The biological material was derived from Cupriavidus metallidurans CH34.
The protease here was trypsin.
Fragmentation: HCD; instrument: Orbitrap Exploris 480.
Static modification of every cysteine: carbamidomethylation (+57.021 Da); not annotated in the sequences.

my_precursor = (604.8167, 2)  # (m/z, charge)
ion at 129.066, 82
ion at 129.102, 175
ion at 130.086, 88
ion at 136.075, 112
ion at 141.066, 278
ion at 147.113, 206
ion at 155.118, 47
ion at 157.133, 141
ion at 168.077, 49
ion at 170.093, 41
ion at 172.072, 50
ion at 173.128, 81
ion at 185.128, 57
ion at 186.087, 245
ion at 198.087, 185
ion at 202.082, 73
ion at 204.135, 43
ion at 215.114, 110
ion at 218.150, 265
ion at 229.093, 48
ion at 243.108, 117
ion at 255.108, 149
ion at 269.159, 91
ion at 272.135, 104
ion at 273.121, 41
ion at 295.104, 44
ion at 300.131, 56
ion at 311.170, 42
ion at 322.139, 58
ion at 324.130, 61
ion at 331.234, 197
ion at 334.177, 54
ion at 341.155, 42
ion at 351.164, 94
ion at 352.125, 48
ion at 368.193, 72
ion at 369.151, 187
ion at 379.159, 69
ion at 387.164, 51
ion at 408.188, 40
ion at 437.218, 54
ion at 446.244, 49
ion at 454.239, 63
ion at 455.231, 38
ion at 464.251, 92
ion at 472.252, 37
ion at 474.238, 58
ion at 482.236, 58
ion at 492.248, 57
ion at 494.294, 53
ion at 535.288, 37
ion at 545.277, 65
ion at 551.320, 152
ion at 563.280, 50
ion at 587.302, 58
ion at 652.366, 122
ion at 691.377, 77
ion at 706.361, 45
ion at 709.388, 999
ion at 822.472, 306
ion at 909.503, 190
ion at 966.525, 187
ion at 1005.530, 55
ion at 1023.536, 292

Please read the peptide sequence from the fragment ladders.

Since the precursor at m/z 604.8167 has charge 2+, its neutral mass is 1207.619 Da.

Here is the y series, read from the C-terminus and starting from water plus a proton (19.018):
y1 147.113: +128.095 = K
y2 218.150: +71.037 = A
y3 331.234: +113.084 = L/I
y4 494.294: +163.060 = Y
y5 551.320: +57.026 = G
y6 652.366: +101.046 = T
y7 709.388: +57.022 = G
y8 822.472: +113.084 = L/I
y9 909.503: +87.031 = S
y10 966.525: +57.022 = G
Remaining mass between the last y ion and MH+: 242.10 = a mass that would fit N + Q

The b series goes from the N-terminus, and its starting value is a proton (1.007):
b(n) 186.087: +185.080 = a mass that would fit A + N, or G + Q
b(n) 243.108: +57.021 = G
b(n) 300.131: +57.023 = G
b(n) 387.164: +87.033 = S

That gives <185.080>GGSLGTGYLAK; these steps do not settle the rest. Each L may be isoleucine.

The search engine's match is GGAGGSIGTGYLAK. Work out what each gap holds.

GGA accounts for the 185.080 gap (calc. 185.080).
Calculated mass 1207.620 Da; observed 1207.619 Da.

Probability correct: 0.99
Explained peaks: int. GA = 129.066, y1-H2O = 129.102, y1-NH3 = 130.086, immonium Y = 136.075, y1 = 147.113, int. LA-CO = 157.133, b3-H2O = 168.077, int. LA = 185.128, b3 = 186.087, int. GGS = 202.082, a4 = 215.114, y2 = 218.150, b4 = 243.108, a5 = 272.135, int. AGGS = 273.121, b5 = 300.131, int. TGY = 322.139, y3 = 331.234, int. GYL = 334.177, b6-H2O = 369.151, int. GTGY = 379.159, b6 = 387.164, b7-H2O = 482.236, y4 = 494.294, y5 = 551.320, y6 = 652.366, y7-H2O = 691.377, y7 = 709.388, y8 = 822.472, y9 = 909.503, y10 = 966.525, y11-H2O = 1005.530